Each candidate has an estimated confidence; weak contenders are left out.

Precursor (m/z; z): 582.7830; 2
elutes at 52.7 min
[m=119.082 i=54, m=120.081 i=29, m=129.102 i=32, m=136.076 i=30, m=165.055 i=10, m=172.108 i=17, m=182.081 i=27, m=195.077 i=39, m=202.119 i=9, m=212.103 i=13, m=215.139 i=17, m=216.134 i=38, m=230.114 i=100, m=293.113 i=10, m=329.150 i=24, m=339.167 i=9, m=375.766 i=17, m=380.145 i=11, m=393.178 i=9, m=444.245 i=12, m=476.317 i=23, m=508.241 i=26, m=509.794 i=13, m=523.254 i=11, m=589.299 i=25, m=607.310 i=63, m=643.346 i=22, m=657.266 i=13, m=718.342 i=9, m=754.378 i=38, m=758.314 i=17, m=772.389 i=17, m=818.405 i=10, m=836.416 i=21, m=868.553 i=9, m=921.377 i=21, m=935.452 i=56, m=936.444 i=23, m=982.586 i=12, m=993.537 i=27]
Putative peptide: TQYESKVFY, probability 99%
Chemical formula: C55H77N11O17; Calculated monoisotopic mass: 1163.5499 Da; Bond coverage: 5 of 8; Protein: 14-3-3 protein gamma (YWHAG, P61981); Protein positions: 115-123; Observed mass: 1163.551 Da
Interpreted peaks:
[m=119.082 i=54 = none, m=120.081 i=29 = immonium F, m=129.102 i=32 = none, m=136.076 i=30 = immonium Y, m=165.055 i=10 = none, m=172.108 i=17 = none, m=182.081 i=27 = y1, m=195.077 i=39 = none, m=202.119 i=9 = a2, m=212.103 i=13 = b2-H2O, m=215.139 i=17 = none, m=216.134 i=38 = internal SK, m=230.114 i=100 = b2, m=293.113 i=10 = internal YE, m=329.150 i=24 = y2, m=339.167 i=9 = none, m=375.766 i=17 = none, m=380.145 i=11 = internal YES, m=393.178 i=9 = b3, m=444.245 i=12 = internal ESKV, m=476.317 i=23 = none, m=508.241 i=26 = internal YESK, m=509.794 i=13 = none, m=523.254 i=11 = y8-H2O(2+), m=589.299 i=25 = none, m=607.310 i=63 = none, m=643.346 i=22 = y5, m=657.266 i=13 = none, m=718.342 i=9 = none, m=754.378 i=38 = y6-H2O, m=758.314 i=17 = none, m=772.389 i=17 = y6, m=818.405 i=10 = b7-H2O, m=836.416 i=21 = b7, m=868.553 i=9 = none, m=921.377 i=21 = none, m=935.452 i=56 = y7, m=936.444 i=23 = none, m=982.586 i=12 = none, m=993.537 i=27 = none]

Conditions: The material is from Homo sapiens. The sample: extract: HLA-I bound peptides (immunoprecipitation). A protease was not used on the sample before the peptides were measured. MS instrument: Orbitrap Fusion Lumos | fragmentation: HCD.